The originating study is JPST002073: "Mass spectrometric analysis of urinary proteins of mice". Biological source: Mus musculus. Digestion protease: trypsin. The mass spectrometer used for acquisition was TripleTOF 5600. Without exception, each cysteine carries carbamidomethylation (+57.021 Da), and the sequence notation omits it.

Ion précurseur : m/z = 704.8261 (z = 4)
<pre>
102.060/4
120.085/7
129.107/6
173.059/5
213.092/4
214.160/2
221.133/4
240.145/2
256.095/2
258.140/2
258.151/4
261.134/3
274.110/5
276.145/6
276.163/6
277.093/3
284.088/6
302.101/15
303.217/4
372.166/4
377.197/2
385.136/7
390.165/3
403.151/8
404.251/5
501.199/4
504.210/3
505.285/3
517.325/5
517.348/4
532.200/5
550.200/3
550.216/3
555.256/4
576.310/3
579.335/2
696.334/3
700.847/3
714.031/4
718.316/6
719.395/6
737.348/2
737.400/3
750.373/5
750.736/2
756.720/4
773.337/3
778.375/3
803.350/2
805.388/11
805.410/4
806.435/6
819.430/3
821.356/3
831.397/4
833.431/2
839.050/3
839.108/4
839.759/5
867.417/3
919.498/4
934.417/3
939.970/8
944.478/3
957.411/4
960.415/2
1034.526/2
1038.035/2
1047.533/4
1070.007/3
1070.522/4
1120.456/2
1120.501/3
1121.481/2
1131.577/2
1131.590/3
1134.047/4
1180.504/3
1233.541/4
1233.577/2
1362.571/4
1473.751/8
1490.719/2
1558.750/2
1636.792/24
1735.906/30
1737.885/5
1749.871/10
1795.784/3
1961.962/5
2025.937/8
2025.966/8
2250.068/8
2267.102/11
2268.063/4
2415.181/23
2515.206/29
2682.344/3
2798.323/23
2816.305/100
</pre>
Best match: DGETFQLM(ox)ELYGREPDLSSDIKEK
Probability: 0.99
Other possibilities: none in contention
PTMs: oxidation on M8; Error: -16.6 ppm; Share of listed intensity explained: 49%; Bonds covered: 16 of 23; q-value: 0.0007; Species: Mus musculus; Observed mass: 2815.275 Da; Residues the ladder does not order: D1-G2, Q6-L7, G12-E14, S19-D20, K22-K24
Fragment ions: {"y3": 404.251, "y4": 517.325, "y6": 719.395, "y7": 806.435, "y8": 919.498, "y9": 1034.526, "y10": 1131.590, "y13": 1473.751, "y14": 1636.792, "y15": 1749.871, "y16 2+": 939.970, "y17": 2025.966, "y19": 2267.102, "y19 2+": 1134.047, "y20 3+": 805.410, "y21": 2515.206, "b2": 173.059, "b3": 302.101, "b4": 403.151, "b5": 550.216, "b10": 1180.504, "y2-H2O": 258.140, "y17-CH4SO": 1961.962, "y19-NH3": 2250.068, "b3-H2O": 284.088, "b4-H2O": 385.136, "b5-H2O": 532.200, "b7-H2O": 773.337, "precursor": 2816.305, "LM(ox)E internal": 390.165}